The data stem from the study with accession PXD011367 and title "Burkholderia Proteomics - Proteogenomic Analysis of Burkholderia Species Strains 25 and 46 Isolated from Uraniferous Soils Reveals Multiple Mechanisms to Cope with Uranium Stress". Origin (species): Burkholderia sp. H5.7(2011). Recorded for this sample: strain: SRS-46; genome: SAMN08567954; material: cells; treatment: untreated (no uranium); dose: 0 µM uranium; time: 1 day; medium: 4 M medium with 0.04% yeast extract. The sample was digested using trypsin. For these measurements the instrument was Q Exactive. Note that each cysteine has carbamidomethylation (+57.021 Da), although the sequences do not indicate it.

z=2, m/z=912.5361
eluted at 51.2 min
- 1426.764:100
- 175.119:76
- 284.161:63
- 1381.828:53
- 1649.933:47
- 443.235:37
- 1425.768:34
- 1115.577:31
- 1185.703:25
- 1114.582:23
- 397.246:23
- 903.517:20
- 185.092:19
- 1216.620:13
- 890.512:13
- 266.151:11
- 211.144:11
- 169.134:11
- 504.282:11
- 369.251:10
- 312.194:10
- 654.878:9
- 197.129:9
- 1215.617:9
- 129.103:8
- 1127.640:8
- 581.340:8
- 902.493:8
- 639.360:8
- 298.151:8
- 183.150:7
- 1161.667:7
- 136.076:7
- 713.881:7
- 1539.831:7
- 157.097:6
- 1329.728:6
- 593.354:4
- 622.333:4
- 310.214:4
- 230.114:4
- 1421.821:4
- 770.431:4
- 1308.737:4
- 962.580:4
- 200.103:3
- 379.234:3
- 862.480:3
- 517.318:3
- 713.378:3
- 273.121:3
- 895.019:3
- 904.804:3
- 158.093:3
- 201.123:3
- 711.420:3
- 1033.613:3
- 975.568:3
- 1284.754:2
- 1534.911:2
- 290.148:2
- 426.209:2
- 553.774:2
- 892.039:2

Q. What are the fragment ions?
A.
- y1 +R, 175.119
- y2 +D, 290.148
- y7, 862.480
- y8 +L, 975.568
- y10 +PL, 1185.703
- y10^2, 593.354
- y11 +V, 1284.754
- y12 +P, 1381.828
- b3 +GAT, 230.114
- b5 +GR, 443.235
- b7 +PV, 639.360
- b10 +PLL, 962.580
- b11 +A, 1033.613
- b11^2, 517.318
- b12 +Q, 1161.667
- b12^2, 581.340
- b13 +F, 1308.737
- b13^2, 654.878
- b14 +L, 1421.821
- b14^2, 711.420
- b15 +I, 1534.911
- b16 +D, 1649.933
- y1-NH3, 158.093
- y2-NH3, 273.121
- b5-NH3, 426.209
- b7-NH3, 622.333
- precursor-H2O^2, 903.517
- internal PV-CO, 169.134
- internal PL-CO, 183.150
- internal PV, 197.129
- internal AQ, 200.103
- internal PL, 211.144
- internal VPL, 310.214

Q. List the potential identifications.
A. GATGRPVPLLAQFLIDR (confident)
Probable co-eluting peptide: SPVLPITPDAIVDETVR/2 at m/z 911.50, with b2 185.092, b3 284.161, b4 397.246, y4 504.282, y8 902.493, y10 1114.582, y11 1215.617, y13 1425.768